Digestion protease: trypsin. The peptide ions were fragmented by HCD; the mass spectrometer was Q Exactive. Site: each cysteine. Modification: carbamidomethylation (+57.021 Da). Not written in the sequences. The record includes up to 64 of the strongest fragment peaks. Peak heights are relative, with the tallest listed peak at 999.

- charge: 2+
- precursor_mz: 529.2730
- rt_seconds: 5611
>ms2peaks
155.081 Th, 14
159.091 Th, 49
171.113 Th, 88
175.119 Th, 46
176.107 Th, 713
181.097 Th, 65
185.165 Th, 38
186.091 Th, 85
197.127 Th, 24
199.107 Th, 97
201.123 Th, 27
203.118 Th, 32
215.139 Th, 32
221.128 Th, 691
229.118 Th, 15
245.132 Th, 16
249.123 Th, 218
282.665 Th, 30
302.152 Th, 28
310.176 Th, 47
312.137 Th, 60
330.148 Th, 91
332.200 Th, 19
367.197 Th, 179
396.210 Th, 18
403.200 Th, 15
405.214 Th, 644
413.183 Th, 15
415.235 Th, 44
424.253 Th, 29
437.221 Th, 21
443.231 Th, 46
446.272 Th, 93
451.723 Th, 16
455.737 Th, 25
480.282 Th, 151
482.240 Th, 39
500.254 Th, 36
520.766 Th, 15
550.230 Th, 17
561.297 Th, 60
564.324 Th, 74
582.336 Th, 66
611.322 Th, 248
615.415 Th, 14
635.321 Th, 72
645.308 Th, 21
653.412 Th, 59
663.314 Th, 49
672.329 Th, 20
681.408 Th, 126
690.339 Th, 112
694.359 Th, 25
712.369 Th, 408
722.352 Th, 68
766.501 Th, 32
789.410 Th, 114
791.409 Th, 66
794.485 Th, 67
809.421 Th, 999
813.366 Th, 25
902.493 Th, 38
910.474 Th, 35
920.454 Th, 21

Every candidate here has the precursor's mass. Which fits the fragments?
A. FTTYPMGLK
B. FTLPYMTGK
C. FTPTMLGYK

C, sequence FTPTMLGYK.

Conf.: very strong
Fragment matches: 310.176 is y2; 367.197 is y3; 480.282 is y4; 611.322 is y5; 712.369 is y6; 809.421 is y7; 405.214 is y7^2; 910.474 is y8; 455.737 is y8^2; 249.123 is b2; 694.359 is y6-H2O; 791.409 is y7-H2O; 396.210 is y7-H2O^2; 221.128 is a2; 171.113 is int LG; 181.097 is int TP-H2O; 199.107 is int TP; 245.132 is int ML; 302.152 is int MLG; 312.137 is int PTM-H2O; 330.148 is int PTM; 403.200 is int TMLG; 443.231 is int PTML; 500.254 is int PTMLG; 663.314 is int PTMLGY